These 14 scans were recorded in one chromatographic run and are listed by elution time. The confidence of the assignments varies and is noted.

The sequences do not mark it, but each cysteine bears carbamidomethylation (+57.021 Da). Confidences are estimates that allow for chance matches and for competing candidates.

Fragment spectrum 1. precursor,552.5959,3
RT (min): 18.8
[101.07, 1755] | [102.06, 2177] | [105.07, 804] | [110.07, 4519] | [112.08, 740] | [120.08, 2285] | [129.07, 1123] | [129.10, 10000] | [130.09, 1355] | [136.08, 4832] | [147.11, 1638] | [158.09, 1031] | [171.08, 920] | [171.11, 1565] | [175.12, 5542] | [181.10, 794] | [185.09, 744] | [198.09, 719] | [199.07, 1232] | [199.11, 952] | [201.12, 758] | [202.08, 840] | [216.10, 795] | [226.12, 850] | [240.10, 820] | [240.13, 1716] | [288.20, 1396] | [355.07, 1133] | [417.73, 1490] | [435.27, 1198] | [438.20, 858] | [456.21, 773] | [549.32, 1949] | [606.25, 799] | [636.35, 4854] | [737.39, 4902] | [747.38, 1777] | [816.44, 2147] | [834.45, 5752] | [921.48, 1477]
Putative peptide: EKDM[Oxidation]SQSPTSNFIR
Match confidence: 99%
PTMs: oxidation on M4 | Backbone bonds with an ion: 8 of 13 | Source protein: Dedicator of cytokinesis protein 10 (DOCK10, Q96BY6) | Protein's organism: Homo sapiens
Annotated peaks: 101.07 [immonium Q], 102.06 [a1], 120.08 [immonium F], 158.09 [y1-NH3], 171.11 [PT-CO internal], 175.12 [y1], 181.10 [PT-H2O internal], 185.09 [SP internal], 198.09 [SQ-H2O internal], 199.11 [PT internal], 202.08 [SN internal], 216.10 [SQ internal], 240.13 [b2-H2O], 288.20 [y2], 417.73 [y7^2], 435.27 [y3], 456.21 [b4-CH4SO], 549.32 [y4], 636.35 [y5], 737.39 [y6], 816.44 [y7-H2O], 834.45 [y7], 921.48 [y8]

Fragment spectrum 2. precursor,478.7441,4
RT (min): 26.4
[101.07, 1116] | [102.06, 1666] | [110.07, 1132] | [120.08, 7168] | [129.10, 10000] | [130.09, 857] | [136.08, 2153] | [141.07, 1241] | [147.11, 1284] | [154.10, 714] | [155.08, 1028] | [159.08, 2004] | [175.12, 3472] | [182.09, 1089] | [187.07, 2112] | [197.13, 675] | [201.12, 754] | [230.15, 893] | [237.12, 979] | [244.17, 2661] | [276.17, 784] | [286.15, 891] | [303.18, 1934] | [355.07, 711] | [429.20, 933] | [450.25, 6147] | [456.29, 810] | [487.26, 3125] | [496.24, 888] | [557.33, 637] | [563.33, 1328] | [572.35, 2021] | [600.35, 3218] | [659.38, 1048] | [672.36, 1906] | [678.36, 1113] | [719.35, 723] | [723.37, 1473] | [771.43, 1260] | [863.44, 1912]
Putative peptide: QAFKSEETKGQDIFQR
Match confidence: 90%
PTMs: none | Backbone bonds with an ion: 7 of 15 | Source protein: DnaJ homolog subfamily C member 13 (DNAJC13, O75165) | Protein's organism: Homo sapiens
Annotated peaks: 101.07 [a1], 102.06 [immonium E], 120.08 [immonium F], 175.12 [y1], 182.09 [b2-H2O], 286.15 [y2-NH3], 303.18 [y2], 450.25 [y3], 487.26 [y8-H2O^2], 563.33 [y4], 678.36 [y5], 719.35 [y12^2], 863.44 [y7]

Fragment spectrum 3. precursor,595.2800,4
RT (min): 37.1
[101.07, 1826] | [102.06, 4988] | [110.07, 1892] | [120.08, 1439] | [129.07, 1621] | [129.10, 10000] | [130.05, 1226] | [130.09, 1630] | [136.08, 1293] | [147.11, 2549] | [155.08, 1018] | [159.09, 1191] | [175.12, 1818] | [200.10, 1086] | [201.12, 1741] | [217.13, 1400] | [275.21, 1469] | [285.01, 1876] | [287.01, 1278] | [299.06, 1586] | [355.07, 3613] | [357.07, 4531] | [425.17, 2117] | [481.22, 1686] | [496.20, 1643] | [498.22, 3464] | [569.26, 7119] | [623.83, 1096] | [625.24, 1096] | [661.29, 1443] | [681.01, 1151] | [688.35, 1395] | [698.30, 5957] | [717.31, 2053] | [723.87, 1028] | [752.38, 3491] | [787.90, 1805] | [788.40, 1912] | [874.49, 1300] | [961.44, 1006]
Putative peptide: [Acetyl]-M[Oxidation]LADDAEAGAEDEKEVEELKK
Match confidence: 90%
PTMs: acetylation on the N-terminus and oxidation on M1 | Backbone bonds with an ion: 8 of 20 | Source protein: Zinc finger CCCH domain-containing protein 4 (ZC3H4, Q9UPT8) | Protein's organism: Homo sapiens
Annotated peaks: 102.06 [immonium E], 129.10 [y1-H2O], 130.09 [y1-NH3], 147.11 [y1], 275.21 [y2], 623.83 [y10^2], 688.35 [y11^2], 723.87 [y12^2], 752.38 [y13^2], 787.90 [y14^2], 788.40 [y14^2 isotope], 874.49 [y7]

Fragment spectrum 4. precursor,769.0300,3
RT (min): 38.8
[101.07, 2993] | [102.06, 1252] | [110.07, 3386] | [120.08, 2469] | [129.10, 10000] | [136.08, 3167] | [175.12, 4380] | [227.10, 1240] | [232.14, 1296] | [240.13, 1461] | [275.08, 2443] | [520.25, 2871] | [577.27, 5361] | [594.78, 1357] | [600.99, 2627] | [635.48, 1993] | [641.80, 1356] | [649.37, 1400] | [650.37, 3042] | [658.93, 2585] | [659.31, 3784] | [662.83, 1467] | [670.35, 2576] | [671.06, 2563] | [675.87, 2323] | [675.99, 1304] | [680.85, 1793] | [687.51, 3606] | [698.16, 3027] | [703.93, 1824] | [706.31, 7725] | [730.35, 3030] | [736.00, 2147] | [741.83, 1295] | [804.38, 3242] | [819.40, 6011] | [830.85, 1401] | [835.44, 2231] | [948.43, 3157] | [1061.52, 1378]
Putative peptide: CNVEKVPSN[Deamidated]SQLEIEGNSSGR
Match confidence: 60%
Lower-ranked matches: CNVEKVPSNSQ[Deamidated]LEIEGNSSGR (35%)
Too few site-determining ions to place the modification firmly.
Source protein: SWI/SNF-related matrix-associated actin-dependent regulator of chromatin subfamily A member 2 (SMARCA2, P51531) | Protein's organism: Homo sapiens
Annotated peaks under the best match: 101.07 [immonium Q], 102.06 [immonium E], 175.12 [y1], 232.14 [y2], 275.08 [b2], 520.25 [y5], 577.27 [y6], 706.31 [y7], 730.35 [b6], 819.40 [y8], 948.43 [y9], 1061.52 [y10]

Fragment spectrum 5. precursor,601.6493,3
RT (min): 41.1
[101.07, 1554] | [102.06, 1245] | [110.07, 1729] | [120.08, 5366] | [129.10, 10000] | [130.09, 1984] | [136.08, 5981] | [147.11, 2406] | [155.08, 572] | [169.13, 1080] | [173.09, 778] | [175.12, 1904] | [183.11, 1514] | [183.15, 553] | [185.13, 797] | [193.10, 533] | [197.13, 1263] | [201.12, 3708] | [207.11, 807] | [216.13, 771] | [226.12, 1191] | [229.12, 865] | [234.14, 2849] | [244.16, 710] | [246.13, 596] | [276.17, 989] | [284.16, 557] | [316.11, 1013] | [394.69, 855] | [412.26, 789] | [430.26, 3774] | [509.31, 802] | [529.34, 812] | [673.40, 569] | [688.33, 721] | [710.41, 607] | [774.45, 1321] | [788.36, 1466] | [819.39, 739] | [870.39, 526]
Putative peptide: EVFKSDYYNKVPVSK
Match confidence: 90%
PTMs: none | Backbone bonds with an ion: 5 of 14 | Source protein: Protein polybromo-1 (PBRM1, Q86U86) | Protein's organism: Homo sapiens
Annotated peaks: 102.06 [a1], 120.08 [immonium F], 129.10 [y1-H2O], 130.09 [y1-NH3], 136.08 [immonium Y], 147.11 [y1], 169.13 [VP-CO internal], 197.13 [VP internal], 201.12 [a2], 216.13 [y2-H2O], 229.12 [b2], 234.14 [y2], 276.17 [FK internal], 284.16 [PVS internal], 412.26 [y4-H2O], 430.26 [y4], 529.34 [y5], 688.33 [b6-H2O]

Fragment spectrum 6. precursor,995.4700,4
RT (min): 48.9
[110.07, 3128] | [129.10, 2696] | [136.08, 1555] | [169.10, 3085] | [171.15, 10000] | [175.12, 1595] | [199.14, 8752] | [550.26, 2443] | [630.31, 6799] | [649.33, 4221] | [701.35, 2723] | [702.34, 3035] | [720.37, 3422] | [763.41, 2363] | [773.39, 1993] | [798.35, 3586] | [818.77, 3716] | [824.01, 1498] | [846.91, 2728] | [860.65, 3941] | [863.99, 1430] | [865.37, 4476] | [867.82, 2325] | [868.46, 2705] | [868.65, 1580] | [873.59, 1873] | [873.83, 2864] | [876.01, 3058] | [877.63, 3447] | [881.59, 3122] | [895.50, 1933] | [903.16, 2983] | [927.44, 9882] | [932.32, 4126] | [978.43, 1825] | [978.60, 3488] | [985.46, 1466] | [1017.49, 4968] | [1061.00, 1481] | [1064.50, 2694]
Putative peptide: VVAPVESHVPESNQAQGESPAAN[Deamidated]EGTTVQHPEAPQEEK
Match confidence: 35%
Lower-ranked matches: VVAPVESHVPESNQAQGESPAANEGTTVQ[Deamidated]HPEAPQEEK (15%)
Too few site-determining ions to place the modification firmly.
Annotated peaks under the best match: 110.07 [immonium H], 129.10 [y1-H2O], 171.15 [a2], 199.14 [b2], 550.26 [PVESH internal], 630.31 [y5], 649.33 [PVESHV internal], 701.35 [y6], 927.44 [y8], 1017.49 [y19^2], 1061.00 [y20^2], 1064.50 [y9]

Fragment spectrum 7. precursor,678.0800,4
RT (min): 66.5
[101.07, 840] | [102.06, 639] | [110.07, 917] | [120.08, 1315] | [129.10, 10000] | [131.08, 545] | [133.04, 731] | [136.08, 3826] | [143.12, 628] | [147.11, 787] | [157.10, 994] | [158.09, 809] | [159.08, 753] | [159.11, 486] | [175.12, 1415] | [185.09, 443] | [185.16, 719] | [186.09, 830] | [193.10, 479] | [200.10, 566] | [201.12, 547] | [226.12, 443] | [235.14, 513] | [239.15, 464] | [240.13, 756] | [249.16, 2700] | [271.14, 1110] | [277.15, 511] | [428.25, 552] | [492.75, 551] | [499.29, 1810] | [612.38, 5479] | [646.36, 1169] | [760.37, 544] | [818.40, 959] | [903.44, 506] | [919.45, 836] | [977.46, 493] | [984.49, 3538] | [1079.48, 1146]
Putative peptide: GVNASAQ[Deamidated]KFATDGEGYKPCDPQVIR
Match confidence: 60%
Lower-ranked matches: GVNASAQKFATDGEGYKPCDPQVIR picked at isotope +1 (15%); GVN[Deamidated]ASAQKFATDGEGYKPCDPQVIR (15%)
Source protein: Spectrin beta chain, non-erythrocytic 1 (SPTBN1, Q01082) | Protein's organism: Homo sapiens
Annotated peaks under the best match: 101.07 [immonium Q], 102.06 [immonium E], 120.08 [immonium F], 129.10 [a2], 131.08 [AS-CO internal], 133.04 [immonium C(cam)], 136.08 [immonium Y], 157.10 [b2], 158.09 [y1-NH3], 159.08 [AS internal], 175.12 [y1], 186.09 [NA internal], 226.12 [PQ internal], 271.14 [b3], 492.75 [y8^2], 612.38 [y5], 984.49 [y8]

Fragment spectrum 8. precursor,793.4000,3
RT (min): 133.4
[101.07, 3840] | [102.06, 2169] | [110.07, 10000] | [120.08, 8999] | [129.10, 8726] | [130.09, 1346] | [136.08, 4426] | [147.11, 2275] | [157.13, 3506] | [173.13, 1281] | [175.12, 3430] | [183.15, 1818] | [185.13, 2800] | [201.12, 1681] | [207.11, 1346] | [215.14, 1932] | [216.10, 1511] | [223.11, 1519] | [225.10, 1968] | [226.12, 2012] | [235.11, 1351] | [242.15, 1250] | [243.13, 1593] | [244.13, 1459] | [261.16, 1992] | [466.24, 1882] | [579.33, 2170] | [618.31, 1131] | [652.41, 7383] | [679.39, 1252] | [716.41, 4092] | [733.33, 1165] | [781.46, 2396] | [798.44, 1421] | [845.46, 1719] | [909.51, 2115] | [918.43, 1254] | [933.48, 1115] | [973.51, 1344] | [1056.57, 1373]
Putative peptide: HSQLLKDSDFSFQEPIM[Oxidation]ALR
Match confidence: 90%
PTMs: oxidation on M17 | Backbone bonds with an ion: 7 of 19 | Source protein: Serine-protein kinase ATM (ATM, Q13315) | Protein's organism: Homo sapiens
Annotated peaks: 101.07 [immonium Q], 102.06 [immonium E], 110.07 [immonium H], 120.08 [immonium F], 175.12 [y1], 225.10 [b2], 466.24 [b4], 579.33 [b5], 652.41 [y6-CH4SO], 716.41 [y6], 781.46 [y7-CH4SO], 845.46 [y7], 909.51 [y8-CH4SO], 973.51 [y8]

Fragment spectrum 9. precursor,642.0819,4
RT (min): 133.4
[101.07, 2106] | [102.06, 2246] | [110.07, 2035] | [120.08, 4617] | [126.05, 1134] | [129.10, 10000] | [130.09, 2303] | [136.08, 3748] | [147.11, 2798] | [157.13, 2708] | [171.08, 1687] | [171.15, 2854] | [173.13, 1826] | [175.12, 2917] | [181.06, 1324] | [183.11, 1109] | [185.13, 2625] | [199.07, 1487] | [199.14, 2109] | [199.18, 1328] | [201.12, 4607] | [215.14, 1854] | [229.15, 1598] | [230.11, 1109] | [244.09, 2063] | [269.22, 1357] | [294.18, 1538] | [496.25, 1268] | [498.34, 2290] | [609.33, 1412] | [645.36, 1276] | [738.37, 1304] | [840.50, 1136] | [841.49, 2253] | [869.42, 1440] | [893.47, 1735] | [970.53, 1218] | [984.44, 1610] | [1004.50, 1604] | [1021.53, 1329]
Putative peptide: ESDLSSKTQLLQDVQDENKLFK
Match confidence: 60%
Annotated peaks: 101.07 [immonium Q], 102.06 [a1], 120.08 [immonium F], 129.10 [y1-H2O], 130.09 [y1-NH3], 147.11 [y1], 199.07 [b2-H2O], 294.18 [y2], 893.47 [y7], 1004.50 [y8-NH3], 1021.53 [y8]

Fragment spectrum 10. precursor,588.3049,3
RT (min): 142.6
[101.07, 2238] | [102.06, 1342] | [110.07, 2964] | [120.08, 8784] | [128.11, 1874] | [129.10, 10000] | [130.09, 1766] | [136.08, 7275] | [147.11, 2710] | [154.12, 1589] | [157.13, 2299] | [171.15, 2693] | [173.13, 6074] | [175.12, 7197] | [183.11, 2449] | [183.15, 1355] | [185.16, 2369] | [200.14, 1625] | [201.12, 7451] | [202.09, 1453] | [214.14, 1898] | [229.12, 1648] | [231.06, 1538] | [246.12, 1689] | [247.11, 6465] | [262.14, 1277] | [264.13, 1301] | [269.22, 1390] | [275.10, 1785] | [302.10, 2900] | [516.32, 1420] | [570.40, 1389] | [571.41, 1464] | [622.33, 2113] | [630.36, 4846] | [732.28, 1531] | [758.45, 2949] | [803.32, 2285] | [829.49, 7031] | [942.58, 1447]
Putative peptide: QYDIDDAIAKNLIDR
Match confidence: 99%
PTMs: none | Backbone bonds with an ion: 7 of 14 | Source protein: Plectin (PLEC, Q15149) | Protein's organism: Homo sapiens
Annotated peaks: 101.07 [a1], 136.08 [immonium Y], 175.12 [y1], 264.13 [a2], 275.10 [b2-NH3], 302.10 [DDA internal], 516.32 [y4], 622.33 [y11^2], 630.36 [y5], 732.28 [b6-H2O], 758.45 [y6], 803.32 [b7-H2O], 829.49 [y7], 942.58 [y8]

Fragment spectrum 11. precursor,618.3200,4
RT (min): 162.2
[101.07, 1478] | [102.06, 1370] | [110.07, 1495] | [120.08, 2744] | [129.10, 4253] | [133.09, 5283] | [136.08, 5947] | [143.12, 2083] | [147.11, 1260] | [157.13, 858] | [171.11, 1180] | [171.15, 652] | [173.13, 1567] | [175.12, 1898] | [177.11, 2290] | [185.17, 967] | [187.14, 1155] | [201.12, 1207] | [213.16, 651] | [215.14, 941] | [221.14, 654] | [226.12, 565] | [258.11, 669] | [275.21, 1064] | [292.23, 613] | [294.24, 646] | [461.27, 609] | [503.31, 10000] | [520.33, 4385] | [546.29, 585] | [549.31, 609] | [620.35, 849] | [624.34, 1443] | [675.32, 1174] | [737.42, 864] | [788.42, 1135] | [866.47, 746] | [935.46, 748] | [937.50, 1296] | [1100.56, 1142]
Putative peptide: VAQSCAAHFTALLYAEIYADKK
Match confidence: 90%
PTMs: only the fixed ones | Backbone bonds with an ion: 9 of 21 | Source protein: Serine-protein kinase ATM (ATM, Q13315) | Protein's organism: Homo sapiens
Annotated peaks: 101.07 [immonium Q], 102.06 [immonium E], 110.07 [immonium H], 120.08 [immonium F], 129.10 [y1-H2O], 136.08 [immonium Y], 143.12 [a2], 147.11 [y1], 171.11 [b2], 275.21 [y2], 461.27 [y4], 624.34 [y5], 737.42 [y6], 866.47 [y7], 937.50 [y8], 1100.56 [y9]

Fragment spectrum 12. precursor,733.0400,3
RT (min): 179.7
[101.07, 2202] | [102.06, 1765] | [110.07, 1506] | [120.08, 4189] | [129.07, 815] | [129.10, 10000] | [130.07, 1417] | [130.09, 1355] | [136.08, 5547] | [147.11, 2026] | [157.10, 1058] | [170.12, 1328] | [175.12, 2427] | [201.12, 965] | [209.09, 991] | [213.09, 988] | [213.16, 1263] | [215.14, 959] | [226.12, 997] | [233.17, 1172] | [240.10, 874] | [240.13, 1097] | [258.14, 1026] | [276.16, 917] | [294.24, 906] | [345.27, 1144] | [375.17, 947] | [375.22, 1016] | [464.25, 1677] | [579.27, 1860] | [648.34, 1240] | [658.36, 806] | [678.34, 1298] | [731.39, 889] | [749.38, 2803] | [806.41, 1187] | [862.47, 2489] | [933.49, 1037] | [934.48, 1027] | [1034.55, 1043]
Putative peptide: GVYEKVGEATETALTCLVEK
Match confidence: 90%
PTMs: only the fixed ones | Backbone bonds with an ion: 8 of 19
Annotated peaks: 102.06 [immonium E], 129.10 [a2], 130.09 [y1-NH3], 136.08 [immonium Y], 147.11 [y1], 157.10 [b2], 213.16 [LV internal], 215.14 [LT internal], 258.14 [y2-H2O], 276.16 [y2], 375.17 [LTC internal], 375.22 [y3], 648.34 [y5], 658.36 [b6-H2O], 749.38 [y6], 862.47 [y7], 1034.55 [y9]

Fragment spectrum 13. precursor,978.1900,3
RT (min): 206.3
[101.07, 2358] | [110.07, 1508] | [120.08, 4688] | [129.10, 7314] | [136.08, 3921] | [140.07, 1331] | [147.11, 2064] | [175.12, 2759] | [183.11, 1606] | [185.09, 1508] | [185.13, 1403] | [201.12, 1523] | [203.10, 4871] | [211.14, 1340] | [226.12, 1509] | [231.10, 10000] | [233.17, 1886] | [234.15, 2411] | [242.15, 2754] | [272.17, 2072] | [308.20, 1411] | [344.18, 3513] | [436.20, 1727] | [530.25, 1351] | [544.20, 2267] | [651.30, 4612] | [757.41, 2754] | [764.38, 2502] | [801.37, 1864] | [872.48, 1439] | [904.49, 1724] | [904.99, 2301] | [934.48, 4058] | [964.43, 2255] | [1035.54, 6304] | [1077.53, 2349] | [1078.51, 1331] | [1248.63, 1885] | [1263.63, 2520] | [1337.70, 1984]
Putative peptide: TELADKVTKLQVELDNVTGLLSQSDSK picked at isotope +1
Match confidence: 90%
PTMs: none | Backbone bonds with an ion: 11 of 26 | Source protein: Myosin-9 (MYH9, P35579) | Protein's organism: Homo sapiens
Annotated peaks: 101.07 [immonium Q], 129.10 [y1-H2O], 147.11 [y1], 183.11 [VT-H2O internal], 185.13 [LA internal], 201.12 [VT internal], 203.10 [a2], 231.10 [b2], 234.15 [y2], 242.15 [LQ internal], 344.18 [b3], 436.20 [y4], 530.25 [b5], 651.30 [y6], 757.41 [b7], 764.38 [y7], 934.48 [y9], 1035.54 [y10]

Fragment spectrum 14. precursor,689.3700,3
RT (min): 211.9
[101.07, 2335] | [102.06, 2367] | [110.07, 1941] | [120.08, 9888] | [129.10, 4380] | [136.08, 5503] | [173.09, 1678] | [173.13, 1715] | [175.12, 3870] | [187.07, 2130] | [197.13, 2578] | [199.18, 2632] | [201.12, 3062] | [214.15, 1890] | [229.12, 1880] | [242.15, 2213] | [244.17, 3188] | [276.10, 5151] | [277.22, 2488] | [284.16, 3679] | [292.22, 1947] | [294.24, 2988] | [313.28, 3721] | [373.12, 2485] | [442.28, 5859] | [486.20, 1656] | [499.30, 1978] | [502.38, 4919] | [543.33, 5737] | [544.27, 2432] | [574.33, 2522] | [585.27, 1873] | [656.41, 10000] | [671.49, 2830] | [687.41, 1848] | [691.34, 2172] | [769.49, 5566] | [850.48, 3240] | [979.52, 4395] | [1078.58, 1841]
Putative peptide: QLPDCIVGEDGLILTPLGR
Match confidence: 90%
PTMs: only the fixed ones | Backbone bonds with an ion: 6 of 18 | Source protein: Sphingomyelin phosphodiesterase 4 (SMPD4, Q9NXE4) | Protein's organism: Homo sapiens
Annotated peaks: 101.07 [a1], 102.06 [immonium E], 175.12 [y1], 214.15 [a2], 242.15 [b2], 373.12 [PDC internal], 442.28 [y4], 486.20 [LPDC internal], 543.33 [y5], 585.27 [PDCIV internal], 656.41 [y6], 769.49 [y7]

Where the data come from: Sample species: Homo sapiens. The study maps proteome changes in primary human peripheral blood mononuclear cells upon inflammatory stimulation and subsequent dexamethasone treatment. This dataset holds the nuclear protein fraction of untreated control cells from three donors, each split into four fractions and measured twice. Nuclear protein extracts of untreated PBMCs, split into four fractions, digested and analysed by LC-MS/MS on a Q Exactive high-resolution mass spectrometer. Sample conditions: material: peripheral blood mononuclear cells; treatment: untreated control; extract: nuclear proteins; method: Q Exactive LC-MS/MS. The sample was digested using trypsin. The peptide ions were fragmented by HCD.